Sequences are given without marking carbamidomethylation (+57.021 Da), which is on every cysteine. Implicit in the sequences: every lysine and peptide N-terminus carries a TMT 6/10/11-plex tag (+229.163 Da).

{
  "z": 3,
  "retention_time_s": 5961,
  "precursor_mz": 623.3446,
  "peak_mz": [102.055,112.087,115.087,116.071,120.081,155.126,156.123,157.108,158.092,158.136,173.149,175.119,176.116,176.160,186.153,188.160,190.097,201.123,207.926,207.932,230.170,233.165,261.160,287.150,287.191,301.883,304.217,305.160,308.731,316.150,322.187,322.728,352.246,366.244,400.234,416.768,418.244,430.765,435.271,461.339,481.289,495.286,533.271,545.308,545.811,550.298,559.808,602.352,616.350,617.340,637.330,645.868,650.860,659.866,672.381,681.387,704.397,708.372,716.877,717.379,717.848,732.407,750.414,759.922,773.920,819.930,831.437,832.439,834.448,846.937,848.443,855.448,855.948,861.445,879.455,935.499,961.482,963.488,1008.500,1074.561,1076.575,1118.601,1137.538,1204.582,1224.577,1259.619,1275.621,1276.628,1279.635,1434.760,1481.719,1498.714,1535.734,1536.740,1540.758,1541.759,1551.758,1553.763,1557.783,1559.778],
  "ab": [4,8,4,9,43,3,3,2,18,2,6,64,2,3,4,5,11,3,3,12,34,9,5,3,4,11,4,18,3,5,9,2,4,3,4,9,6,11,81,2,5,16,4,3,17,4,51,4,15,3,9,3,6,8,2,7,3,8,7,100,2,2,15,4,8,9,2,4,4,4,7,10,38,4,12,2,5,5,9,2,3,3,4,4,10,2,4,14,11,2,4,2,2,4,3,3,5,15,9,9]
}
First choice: GKSEEELSDLFR 99%
Elemental formula: C76[13C]8H136N18[15N]2O27
Error: +1.4 ppm
Explained intensity: 64%
Bonds covered: 11 of 11
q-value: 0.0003
Organism: Mus musculus
Observed mass: 1867.012 Da
Peak annotations: 102.06: immonium E, 112.09: immonium R-NH3, 120.08: immonium F, 157.11: y1-H2O, 158.09: y1-NH3, 175.12: y1, 201.12: LS internal, 230.17: cleaved tag, 233.17: LF-CO internal, 261.16: LF internal, 287.19: b1, 305.16: y2-NH3, 316.15: LSD internal, 322.19: y2, 322.73: b2++, 366.24: b3++, 418.24: y3-NH3, 430.77: b4++, 435.27: y3, 495.29: b5++, 533.27: y4-NH3, 550.30: y4, 559.81: b6++, 616.35: b7++, 617.34: precursor-H2O+++, 637.33: y5, 650.86: b8-H2O++, 659.87: b8++, 708.37: b9-H2O++, 717.38: b9++, 732.41: y6-H2O, 750.41: y6, 773.92: b10++, 861.45: y7-H2O, 879.46: y7, 1008.50: y8, 1118.60: b6, 1137.54: y9, 1224.58: y10

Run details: Sample: Mus musculus. Sample conditions: material: heart; mixed conditions: sexes and strains or genotypes in one TMT set; fraction: 3. Digestion: trypsin. The mass spectrometer used was Q Exactive HF, with HCD as the fragmentation method.